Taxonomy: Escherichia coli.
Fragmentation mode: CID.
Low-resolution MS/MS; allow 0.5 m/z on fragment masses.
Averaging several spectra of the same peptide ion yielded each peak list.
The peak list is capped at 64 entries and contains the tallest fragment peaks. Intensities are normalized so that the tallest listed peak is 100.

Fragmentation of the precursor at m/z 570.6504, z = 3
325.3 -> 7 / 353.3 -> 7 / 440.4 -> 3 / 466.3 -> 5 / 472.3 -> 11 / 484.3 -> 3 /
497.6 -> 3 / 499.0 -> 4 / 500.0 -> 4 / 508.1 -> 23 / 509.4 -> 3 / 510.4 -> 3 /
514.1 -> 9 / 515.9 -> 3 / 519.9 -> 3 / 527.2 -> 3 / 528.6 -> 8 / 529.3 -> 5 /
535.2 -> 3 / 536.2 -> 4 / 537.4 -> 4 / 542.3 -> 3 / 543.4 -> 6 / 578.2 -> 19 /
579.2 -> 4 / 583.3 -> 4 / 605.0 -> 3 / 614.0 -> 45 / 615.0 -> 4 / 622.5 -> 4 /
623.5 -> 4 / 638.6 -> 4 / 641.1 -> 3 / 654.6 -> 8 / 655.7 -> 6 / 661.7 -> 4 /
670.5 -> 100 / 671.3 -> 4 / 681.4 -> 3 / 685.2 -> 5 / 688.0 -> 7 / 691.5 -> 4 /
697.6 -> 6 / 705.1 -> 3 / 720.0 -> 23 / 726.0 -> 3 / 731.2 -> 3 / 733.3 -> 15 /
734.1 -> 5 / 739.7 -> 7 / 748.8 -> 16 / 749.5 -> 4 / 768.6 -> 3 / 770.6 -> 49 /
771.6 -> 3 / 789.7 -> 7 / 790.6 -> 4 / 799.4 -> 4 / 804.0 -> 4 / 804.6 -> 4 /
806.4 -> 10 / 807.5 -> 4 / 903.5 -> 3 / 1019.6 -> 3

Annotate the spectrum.
472.3 [y8^2] | 484.3 [b5] | 508.1 [y14-H2O^3] | 514.1 [y14^3] | 578.2 [y5] | 579.2 [y5 13C] | 614.0 [y11^2] | 670.5 [y12^2] | 691.5 [y6] | 720.0 [y13^2] | 733.3 [b14^2] | 770.6 [y14^2] | 806.4 [y7] | 807.5 [y7 13C] | 1019.6 [b10]

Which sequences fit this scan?
GLTVIAVLHDINM[+15.9949]AAR
Chance of being right: 99%
Other possibilities: none

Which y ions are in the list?
y5, y6, y7, y8, y11, y12, y13 and y14.

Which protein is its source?
Iron(3+)-hydroxamate import ATP-binding protein FhuC (fhuC, P07821), residues 198 to 213.

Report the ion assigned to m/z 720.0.
That peak, m/z 720.0, is y13^2: the last 13 residues (VIAVLHDINMAAR), charge 2+.